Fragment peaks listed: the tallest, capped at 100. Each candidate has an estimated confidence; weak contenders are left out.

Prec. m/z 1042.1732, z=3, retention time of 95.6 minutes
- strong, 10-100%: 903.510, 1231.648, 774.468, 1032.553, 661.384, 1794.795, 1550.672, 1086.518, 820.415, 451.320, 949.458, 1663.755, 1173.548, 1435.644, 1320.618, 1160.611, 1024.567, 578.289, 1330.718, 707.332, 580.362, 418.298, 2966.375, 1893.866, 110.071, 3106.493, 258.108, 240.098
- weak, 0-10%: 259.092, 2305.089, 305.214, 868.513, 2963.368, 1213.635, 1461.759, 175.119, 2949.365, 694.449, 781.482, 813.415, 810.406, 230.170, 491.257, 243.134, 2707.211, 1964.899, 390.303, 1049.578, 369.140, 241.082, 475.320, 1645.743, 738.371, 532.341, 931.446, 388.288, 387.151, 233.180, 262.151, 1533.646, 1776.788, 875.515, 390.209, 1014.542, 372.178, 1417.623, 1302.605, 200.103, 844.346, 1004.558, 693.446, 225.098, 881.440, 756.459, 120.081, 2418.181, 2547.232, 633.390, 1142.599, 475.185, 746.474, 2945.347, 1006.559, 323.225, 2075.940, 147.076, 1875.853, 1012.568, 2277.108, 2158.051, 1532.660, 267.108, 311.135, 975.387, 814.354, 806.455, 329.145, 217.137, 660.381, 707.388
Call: [TMTpro]-IGGELEEQAVMLDDFSHELESTQSR
How sure: 99%
Close rivals: none in contention
PTMs: a TMTpro tag on the N-terminus
Molecular formula: C126[13C]7H211N33[15N]2O49S
Matched intensity: 83%
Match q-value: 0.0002
Protein match: Syntaxin-6 (Stx6, Q63635)
Measured neutral mass: 3123.498 Da
Residues the ladder does not order: none
Annotation: 110.071 is imm. H; 120.081 is imm. F; 175.119 is y1; 200.103 is int. QA; 225.098 is int. SH; 240.098 is int. EQ-H2O; 241.082 is int. EE-H2O; 243.134 is int. EL; 258.108 is int. EQ; 259.092 is int. EE; 262.151 is y2; 267.108 is int. HE; 305.214 is tag ion; 311.135 is int. EQA-H2O; 329.145 is int. EQA; 369.140 is int. EEQ-H2O; 372.178 is int. ELE; 387.151 is int. EEQ; 390.209 is y3; 390.303 is a1; 418.298 is b1; 475.185 is int. MLDD; 475.320 is b2; 491.257 is y4; 532.341 is b3; 578.289 is y5; 633.390 is a4; 661.384 is b4; 707.332 is y6; 746.474 is a5; 756.459 is b5-H2O; 774.468 is b5; 820.415 is y7; 875.515 is a6; 903.510 is b6; 931.446 is y8-H2O; 949.458 is y8; 1004.558 is a7; 1014.542 is b7-H2O; 1032.553 is b7; 1086.518 is y9; 1142.599 is b8-H2O; 1160.611 is b8; 1173.548 is y10; 1213.635 is b9-H2O; 1231.648 is b9; 1302.605 is y11-H2O; 1320.618 is y11; 1330.718 is b10; 1417.623 is y12-H2O; 1435.644 is y12; 1461.759 is b11; 1532.660 is y13-H2O; 1533.646 is y13-NH3; 1550.672 is y13; 1645.743 is y14-H2O; 1663.755 is y14; 1776.788 is y15-H2O; 1794.795 is y15; 1875.853 is y16-H2O; 1893.866 is y16; 1964.899 is y17; 2075.940 is y18-NH3; 2158.051 is b17-H2O; 2277.108 is a18; 2305.089 is b18; 2418.181 is b19; 2547.232 is b20; 2707.211 is y24

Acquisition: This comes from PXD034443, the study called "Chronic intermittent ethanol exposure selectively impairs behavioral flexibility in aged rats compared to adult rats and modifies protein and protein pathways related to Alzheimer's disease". The biological source of the sample is Rattus norvegicus. Young adult (8 weeks) and aged (70 weeks) rats received ethanol or water by gavage every other day ten times, then were tested for spatial memory and behavioral flexibility. Hippocampal proteomes and phosphoproteomes were compared between ethanol- and water-treated rats within each age group using TMTpro multiplexing, with one plex per age group fractionated into many runs. The sample: material: hippocampus; time: aged (70 weeks old at start); tmt mix: ethanol gavage and water gavage rats; fraction: 11. For digestion, trypsin was used. Spectrometer: Q Exactive HF.